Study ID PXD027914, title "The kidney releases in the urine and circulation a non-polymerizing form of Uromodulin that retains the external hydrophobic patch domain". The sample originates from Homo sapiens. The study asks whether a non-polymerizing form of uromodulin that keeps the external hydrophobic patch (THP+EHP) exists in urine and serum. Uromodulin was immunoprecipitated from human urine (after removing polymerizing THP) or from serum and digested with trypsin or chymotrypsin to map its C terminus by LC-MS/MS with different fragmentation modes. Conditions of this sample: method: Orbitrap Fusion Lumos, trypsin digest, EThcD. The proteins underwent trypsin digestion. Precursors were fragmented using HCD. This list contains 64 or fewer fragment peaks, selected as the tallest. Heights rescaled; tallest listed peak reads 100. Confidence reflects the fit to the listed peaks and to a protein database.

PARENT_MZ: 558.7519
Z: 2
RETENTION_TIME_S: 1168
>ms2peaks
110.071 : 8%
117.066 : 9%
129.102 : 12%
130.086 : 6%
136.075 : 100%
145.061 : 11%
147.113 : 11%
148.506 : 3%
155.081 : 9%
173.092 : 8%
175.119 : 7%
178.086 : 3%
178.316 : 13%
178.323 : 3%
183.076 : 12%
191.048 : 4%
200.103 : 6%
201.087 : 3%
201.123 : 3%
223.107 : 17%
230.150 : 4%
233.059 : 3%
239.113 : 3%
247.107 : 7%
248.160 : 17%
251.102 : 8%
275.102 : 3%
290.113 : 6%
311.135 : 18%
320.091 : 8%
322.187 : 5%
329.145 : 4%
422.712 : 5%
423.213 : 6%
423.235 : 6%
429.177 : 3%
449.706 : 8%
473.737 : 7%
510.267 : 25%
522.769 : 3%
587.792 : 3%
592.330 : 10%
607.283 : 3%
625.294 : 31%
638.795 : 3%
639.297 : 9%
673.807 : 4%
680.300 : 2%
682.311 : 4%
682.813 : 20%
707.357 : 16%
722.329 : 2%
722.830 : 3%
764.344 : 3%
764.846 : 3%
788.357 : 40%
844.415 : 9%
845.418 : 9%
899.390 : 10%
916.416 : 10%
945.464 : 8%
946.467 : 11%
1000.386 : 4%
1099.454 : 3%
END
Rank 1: EAQYN(deam)STFR, 99%
Modifications: deamidation on N5
Elemental formula: C48H69N13O18
Matched intensity: 48%
Bond coverage: 7 of 8
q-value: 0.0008
Neutral mass: 1115.489 Da
Order taken from the database: E1-A2
What each peak is:
175.119,y1
322.187,y2
423.235,y3
510.267,y4
625.294,y5
788.357,y6
916.416,y7
201.087,b2
329.145,b3
607.283,y5-18
899.390,y7-17
449.706,y7-18^2
183.076,b2-18
311.135,b3-18
173.092,a2
200.103,int(AQ)
136.075,immonium Y